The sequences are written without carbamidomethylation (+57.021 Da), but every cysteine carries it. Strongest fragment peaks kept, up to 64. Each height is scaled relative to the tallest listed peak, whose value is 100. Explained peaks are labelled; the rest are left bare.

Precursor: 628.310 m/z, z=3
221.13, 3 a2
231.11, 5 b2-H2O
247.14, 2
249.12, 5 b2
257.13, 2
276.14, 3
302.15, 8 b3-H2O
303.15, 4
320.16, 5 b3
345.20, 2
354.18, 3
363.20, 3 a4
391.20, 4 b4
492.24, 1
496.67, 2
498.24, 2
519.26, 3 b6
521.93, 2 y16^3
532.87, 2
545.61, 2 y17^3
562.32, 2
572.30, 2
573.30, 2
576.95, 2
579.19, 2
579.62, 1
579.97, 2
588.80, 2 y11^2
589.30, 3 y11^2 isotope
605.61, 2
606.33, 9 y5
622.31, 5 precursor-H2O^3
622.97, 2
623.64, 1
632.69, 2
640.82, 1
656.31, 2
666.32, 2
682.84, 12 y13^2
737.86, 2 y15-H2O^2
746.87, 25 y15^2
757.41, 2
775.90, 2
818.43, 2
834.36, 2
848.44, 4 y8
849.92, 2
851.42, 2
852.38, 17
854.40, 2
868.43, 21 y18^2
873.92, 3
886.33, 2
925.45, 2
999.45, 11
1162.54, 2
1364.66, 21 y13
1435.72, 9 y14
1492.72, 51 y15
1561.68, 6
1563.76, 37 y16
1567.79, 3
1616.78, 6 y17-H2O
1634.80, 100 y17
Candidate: FTAAGASTGRDGNAGFNIR, 99%
Chemical formula: C79H123N27O27; Intensity explained: 77%; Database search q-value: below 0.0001; Precursor neutral mass: 1881.908 Da; Order not shown by the fragments: S7-T8, G9-D11, G12-A14, G15-R19

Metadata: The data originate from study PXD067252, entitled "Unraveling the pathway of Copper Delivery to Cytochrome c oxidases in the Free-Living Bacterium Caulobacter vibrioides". The sample was prepared from Caulobacter vibrioides NA1000. Protease: trypsin. MS instrument: timsTOF Pro.